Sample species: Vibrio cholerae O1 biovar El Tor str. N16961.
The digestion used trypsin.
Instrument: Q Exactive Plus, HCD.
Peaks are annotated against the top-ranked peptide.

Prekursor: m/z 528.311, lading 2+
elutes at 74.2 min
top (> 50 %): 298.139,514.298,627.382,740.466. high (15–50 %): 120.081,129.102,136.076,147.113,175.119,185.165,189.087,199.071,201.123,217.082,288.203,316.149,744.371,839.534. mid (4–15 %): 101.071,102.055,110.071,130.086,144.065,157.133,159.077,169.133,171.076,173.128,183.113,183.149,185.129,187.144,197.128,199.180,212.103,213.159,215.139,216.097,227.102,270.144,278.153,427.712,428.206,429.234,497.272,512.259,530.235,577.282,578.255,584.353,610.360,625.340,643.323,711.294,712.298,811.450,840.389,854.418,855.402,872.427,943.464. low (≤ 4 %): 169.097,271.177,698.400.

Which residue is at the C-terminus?
Arginine [R].

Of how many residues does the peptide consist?
It contains 9 residues.

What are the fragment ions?
- 175.119: y1 +R
- 288.203: y2 +I
- 514.298: y4 +PE
- 627.382: y5 +L
- 740.466: y6 +I
- 839.534: y7 +V
- 217.082: b2 +DT
- 316.149: b3 +V
- 429.234: b4 +I
- 271.177: y2-17
- 497.272: y4-17
- 610.360: y5-17
- 199.071: b2-18
- 298.139: b3-18
- 189.087: a2
- 173.128: internal TV-28
- 183.113: internal TV-18
- 185.165: internal VI-28
- 201.123: internal TV
- 213.159: internal VI
- 227.102: internal PE
- 102.055: Imm-E

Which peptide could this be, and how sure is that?
1) DTVILPEIR (prob. 99%)

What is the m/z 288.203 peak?
The peak at m/z 288.203 comes from y2, that is, the last 2 residues (IR), charge 1+.

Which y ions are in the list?
y1, y2, y4, y5, y6 and y7.